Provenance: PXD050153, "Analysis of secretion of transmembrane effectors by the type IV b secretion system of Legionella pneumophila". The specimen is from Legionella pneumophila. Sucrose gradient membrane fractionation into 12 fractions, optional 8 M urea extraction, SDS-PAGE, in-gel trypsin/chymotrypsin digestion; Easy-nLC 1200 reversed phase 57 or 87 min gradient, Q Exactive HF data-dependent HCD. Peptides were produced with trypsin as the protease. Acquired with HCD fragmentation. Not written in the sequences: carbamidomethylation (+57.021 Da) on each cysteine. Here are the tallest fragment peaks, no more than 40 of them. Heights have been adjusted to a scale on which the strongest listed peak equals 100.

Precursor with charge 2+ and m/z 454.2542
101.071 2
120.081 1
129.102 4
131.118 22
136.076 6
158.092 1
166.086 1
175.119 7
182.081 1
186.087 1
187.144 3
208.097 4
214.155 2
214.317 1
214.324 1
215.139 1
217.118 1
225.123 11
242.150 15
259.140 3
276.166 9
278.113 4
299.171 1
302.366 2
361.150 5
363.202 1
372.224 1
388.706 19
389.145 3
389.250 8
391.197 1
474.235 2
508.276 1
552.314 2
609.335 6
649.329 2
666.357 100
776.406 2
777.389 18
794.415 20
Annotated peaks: Q immonium at 101.071 | Y immonium at 136.076 | y1-NH3+ at 158.092 | y1+ at 175.119 | int QG at 186.087 | int IT-CO at 187.144 | a2+ at 214.155 | int IT at 215.139 | b2-NH3+ at 225.123 | b2+ at 242.150 | y2-NH3+ at 259.140 | y2+ at 276.166 | int GGY at 278.113 | b3+ at 299.171 | y3-NH3+ at 372.224 | y7-H2O++ at 388.706 | y3+ at 389.250 | int GGYI at 391.197 | y4+ at 552.314 | y5+ at 609.335 | y6-NH3+ at 649.329 | y6+ at 666.357 | y7-H2O+ at 776.406 | y7-NH3+ at 777.389 | y7+ at 794.415
Ranking: {"IQGGYITR": "99%"}
PTMs: none | Molecular formula: C40H66N12O12 | Calculated mass: 906.4923 Da | Error: +1.7 ppm | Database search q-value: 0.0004 | Stretches of unproven order: none